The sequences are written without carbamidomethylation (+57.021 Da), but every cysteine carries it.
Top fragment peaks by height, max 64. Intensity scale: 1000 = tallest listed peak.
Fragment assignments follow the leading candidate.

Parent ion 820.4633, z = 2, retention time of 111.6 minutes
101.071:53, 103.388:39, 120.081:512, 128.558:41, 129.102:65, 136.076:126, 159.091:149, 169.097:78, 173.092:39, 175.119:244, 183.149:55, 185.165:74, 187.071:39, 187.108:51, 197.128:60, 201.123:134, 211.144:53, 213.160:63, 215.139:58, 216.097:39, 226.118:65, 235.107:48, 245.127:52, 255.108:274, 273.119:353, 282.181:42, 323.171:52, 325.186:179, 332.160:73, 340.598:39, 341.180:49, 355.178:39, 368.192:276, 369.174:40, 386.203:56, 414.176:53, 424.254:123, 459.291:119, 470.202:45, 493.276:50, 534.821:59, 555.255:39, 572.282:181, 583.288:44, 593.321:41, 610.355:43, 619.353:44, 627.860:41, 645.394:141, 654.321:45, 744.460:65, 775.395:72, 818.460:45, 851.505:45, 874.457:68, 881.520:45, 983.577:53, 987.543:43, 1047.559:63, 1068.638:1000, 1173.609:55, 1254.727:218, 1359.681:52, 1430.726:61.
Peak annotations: 1068.638 is y10 | 273.119 is b3 | 368.192 is b4-H2O | 255.108 is b3-H2O | 1254.727 is y11 | 572.282 is b5 | 325.186 is PQV internal | 159.091 is W immonium | 645.394 is y6 | 201.123 is y2-NH3 | 424.254 is PQVV internal | 459.291 is y4 | 169.097 is VS-H2O internal | 185.165 is VL-CO internal | 129.102 is y1-H2O | 226.118 is PQ internal | 744.460 is y7 | 213.160 is VL internal | 197.128 is TL-H2O internal | 534.821 is y10^2+ | 215.139 is TL internal | 386.203 is b4 | 101.071 is Q immonium | 245.127 is a3 | 187.108 is VS internal | 619.353 is y11-NH3^2+ | 610.355 is PQVVSV internal | 627.860 is y11^2+ | 369.174 is b4-NH3 | 555.255 is b5-NH3 | 216.097 is NT internal
Interpretation: GNTLWPQVVSVLQAK (confidence 0.90)
Modified residues: none; Formula: C75H122N20O21; Monoisotopic mass: 1638.9093 Da; Error: +1.6 ppm; Explained intensity: 64%; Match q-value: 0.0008; Precursor neutral mass: 1638.912 Da

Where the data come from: enzyme=trypsin. Analysis was carried out on Q Exactive HF.